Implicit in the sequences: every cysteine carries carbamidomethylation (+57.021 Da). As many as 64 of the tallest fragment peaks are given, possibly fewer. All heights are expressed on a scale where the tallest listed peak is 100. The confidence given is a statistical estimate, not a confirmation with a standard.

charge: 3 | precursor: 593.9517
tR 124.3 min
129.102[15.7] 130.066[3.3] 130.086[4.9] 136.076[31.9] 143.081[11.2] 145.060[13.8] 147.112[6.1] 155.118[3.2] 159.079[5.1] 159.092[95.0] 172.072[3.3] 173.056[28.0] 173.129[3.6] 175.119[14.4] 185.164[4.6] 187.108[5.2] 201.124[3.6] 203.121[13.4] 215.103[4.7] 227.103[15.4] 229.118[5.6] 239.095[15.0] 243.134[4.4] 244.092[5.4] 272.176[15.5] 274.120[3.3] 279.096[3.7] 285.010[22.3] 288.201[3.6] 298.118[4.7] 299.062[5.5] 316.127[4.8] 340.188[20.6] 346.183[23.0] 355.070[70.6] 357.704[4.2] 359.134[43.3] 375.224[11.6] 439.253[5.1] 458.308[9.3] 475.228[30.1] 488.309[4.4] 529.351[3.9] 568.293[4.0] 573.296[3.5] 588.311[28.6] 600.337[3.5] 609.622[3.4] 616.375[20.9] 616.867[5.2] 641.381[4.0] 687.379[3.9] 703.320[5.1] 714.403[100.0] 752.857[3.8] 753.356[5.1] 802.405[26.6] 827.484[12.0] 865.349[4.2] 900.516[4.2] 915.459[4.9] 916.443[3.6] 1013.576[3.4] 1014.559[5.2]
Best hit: YDATADDLIDVIEGNR [99%]
Modified residues: none
Theoretical neutral mass: 1778.8323 Da
Precursor error: +0.6 ppm
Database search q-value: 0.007
Protein: Developmentally-regulated GTP-binding protein 1 (NEMVEDRAFT_v1g208563, A7S8U7)
Position in protein: 221-236
Species: Nematostella vectensis
Precursor neutral mass: 1778.833 Da
Order not shown by the fragments: Y1-D2, A3-I9, G14-N15
Assigned peaks: 136.076 (imm Y), 475.228 (y4), 588.311 (y5), 802.405 (y7), 346.183 (y3), 175.119 (y1), 687.379 (y6), 279.096 (b2)

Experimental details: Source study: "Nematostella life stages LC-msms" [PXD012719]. This one is from Nematostella vectensis. Protease: trypsin. Fragment spectra were generated by HCD and measured on Q Exactive.